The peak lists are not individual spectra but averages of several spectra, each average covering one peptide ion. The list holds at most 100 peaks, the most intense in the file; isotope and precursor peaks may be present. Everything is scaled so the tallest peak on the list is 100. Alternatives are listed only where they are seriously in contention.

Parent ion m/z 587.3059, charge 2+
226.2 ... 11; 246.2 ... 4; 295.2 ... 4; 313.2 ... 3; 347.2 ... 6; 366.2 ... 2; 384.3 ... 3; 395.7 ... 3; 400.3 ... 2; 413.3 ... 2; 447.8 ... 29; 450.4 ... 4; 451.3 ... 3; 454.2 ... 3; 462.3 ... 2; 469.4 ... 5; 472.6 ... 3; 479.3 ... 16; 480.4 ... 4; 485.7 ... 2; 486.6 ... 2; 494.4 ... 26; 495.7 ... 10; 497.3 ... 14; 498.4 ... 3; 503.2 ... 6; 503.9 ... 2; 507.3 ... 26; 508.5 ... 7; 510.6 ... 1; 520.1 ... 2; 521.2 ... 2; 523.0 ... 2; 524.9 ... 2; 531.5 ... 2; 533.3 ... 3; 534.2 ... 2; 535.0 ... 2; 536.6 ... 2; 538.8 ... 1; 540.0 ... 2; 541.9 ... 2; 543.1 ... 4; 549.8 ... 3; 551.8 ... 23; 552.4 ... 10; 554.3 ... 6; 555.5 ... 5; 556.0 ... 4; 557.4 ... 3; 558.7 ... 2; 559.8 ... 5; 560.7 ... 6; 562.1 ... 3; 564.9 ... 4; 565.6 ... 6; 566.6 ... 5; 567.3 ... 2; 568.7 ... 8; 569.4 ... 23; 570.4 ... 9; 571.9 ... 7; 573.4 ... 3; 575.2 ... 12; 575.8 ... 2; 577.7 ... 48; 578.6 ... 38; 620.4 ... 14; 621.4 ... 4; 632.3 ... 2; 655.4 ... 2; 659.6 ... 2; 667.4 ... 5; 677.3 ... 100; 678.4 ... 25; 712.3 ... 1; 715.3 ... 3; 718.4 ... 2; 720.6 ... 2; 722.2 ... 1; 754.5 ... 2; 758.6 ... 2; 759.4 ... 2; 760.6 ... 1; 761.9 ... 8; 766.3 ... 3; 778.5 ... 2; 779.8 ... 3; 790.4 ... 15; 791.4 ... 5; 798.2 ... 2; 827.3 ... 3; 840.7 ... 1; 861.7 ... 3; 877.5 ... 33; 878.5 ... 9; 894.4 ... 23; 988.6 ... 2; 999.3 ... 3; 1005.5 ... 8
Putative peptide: APQSLGLC(+57.02)TAR
Confidence: 0.99
PTMs: carbamidomethylation on C8
Residues the ladder does not order: A10-R11
Peak annotations: y2 (246.2); y3 (347.2); b4 (384.3); b5-H2O (479.3); b5-H2O isotope (480.4); y9-H2O 2+ (494.4); b5 (497.3); b5 isotope (498.4); y4 (507.3); y10 2+ (551.8); b6 (554.3); y5 (620.4); y5 isotope (621.4); b7 (667.4); y6 (677.3); y6 isotope (678.4); y7 (790.4); y7 isotope (791.4); y8 (877.5); y8 isotope (878.5); y9 (1005.5)

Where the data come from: The origin of the sample is Schizosaccharomyces pombe. Peptides were fragmented with CID. Fragment m/z values are accurate only to about 0.5.